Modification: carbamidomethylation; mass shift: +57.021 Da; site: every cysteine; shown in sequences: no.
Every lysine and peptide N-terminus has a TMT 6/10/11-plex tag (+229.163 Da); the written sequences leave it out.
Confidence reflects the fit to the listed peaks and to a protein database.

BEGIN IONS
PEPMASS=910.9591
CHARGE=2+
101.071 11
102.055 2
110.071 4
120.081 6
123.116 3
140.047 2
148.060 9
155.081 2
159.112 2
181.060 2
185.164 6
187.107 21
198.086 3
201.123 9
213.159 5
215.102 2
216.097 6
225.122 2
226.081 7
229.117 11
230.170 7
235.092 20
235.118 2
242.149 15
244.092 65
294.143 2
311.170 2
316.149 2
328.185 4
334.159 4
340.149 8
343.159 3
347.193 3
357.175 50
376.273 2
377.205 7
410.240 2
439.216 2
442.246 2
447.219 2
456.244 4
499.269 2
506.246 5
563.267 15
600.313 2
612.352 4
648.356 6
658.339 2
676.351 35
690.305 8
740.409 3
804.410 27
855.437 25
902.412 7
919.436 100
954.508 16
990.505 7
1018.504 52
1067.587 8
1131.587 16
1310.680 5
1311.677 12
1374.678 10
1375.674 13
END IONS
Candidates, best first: {"M[+15.9949]EGLQDVIQDIVSE": "near certain, 99%"}
Modifications: oxidation on M1; Formula: C74[13C]4H130N17[15N]O29S; Theoretical neutral mass: 1819.9076 Da; Error: -2.2 ppm; Species: Nematostella vectensis; Precursor neutral mass: 1819.904 Da; Peptide ends: one end was not made by the enzyme; Order not shown by the fragments: Q9-D10
Peak assignments:
Imm-Q	101.071
Imm-E	102.055
y(1)	148.060
int. VS-28	159.112
int. VI-28	185.164
int. VS	187.107
int. DI-28	201.123
int. VI	213.159
int. DV	215.102
int. QD-28	216.097
int. DI	229.117
whole tag	230.170
y(2)	235.092
int. LQ	242.149
int. QD	244.092
y(3)-18	316.149
int. DVI	328.185
y(3)	334.159
int. QDV	343.159
int. LQD	357.175
b(1)	377.205
b(2)-64	442.246
int. LQDV	456.244
b(3)-64	499.269
b(2)	506.246
b(3)	563.267
b(4)-64	612.352
a(4)	648.356
b(4)-18	658.339
b(4)	676.351
b(5)-64	740.409
b(5)	804.410
b(6)-64	855.437
b(6)-17	902.412
b(6)	919.436
b(7)-64	954.508
a(7)	990.505
b(7)	1018.504
b(8)-64	1067.587
b(8)	1131.587
b(10)-64	1310.680
b(10)	1374.678
b(10) isotope	1375.674

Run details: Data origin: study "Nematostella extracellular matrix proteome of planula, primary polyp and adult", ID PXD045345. The biological material was derived from Nematostella vectensis. Cleaved with trypsin. Mass spectrometer used: Q Exactive.